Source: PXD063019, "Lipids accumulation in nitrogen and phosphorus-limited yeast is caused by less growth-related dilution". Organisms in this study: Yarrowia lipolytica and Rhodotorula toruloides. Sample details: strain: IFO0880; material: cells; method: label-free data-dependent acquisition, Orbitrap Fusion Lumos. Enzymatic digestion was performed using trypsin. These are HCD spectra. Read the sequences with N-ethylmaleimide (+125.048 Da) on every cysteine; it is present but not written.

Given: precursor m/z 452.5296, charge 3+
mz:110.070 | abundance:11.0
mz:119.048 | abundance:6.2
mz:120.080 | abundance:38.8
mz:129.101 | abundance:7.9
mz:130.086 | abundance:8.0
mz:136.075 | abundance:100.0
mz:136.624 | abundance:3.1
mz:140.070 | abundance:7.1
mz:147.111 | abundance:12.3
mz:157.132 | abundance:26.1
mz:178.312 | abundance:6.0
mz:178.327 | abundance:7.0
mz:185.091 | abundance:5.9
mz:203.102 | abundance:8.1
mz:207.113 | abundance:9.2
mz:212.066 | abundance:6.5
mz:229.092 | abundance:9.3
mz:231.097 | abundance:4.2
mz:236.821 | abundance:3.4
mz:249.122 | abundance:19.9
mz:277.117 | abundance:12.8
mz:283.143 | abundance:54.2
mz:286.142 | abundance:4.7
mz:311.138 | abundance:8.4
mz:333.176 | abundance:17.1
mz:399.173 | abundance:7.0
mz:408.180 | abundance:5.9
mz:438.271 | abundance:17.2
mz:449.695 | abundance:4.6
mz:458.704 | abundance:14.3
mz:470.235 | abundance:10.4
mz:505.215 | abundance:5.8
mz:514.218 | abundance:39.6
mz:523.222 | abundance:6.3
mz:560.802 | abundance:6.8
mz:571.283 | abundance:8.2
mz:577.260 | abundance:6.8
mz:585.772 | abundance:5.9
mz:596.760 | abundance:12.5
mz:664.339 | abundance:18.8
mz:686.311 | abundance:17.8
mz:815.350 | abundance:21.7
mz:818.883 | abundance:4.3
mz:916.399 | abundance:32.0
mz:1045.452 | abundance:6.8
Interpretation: YFETEDTHGEK
ID confidence: near certain
Alternative assignments: none found
Mass error: -0.6 ppm
Matched intensity: 76%
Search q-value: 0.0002
Taxon: Rhodotorula toruloides
Peak annotations:
110.070 → immonium H
120.080 → immonium F
129.101 → y1-H2O
130.086 → y1-NH3
136.075 → immonium Y
147.111 → y1
203.102 → int(ET-CO)
231.097 → int(ET)
249.122 → int(FE-CO)
277.117 → int(FE)
283.143 → a2
286.142 → y5²⁺
311.138 → b2
333.176 → y3
399.173 → y7-H2O²⁺
408.180 → y7²⁺
449.695 → y8-H2O²⁺
458.704 → y8²⁺
470.235 → y4
514.218 → y9-H2O²⁺
523.222 → y9²⁺
571.283 → y5
596.760 → y10²⁺
686.311 → y6
815.350 → y7
916.399 → y8
1045.452 → y9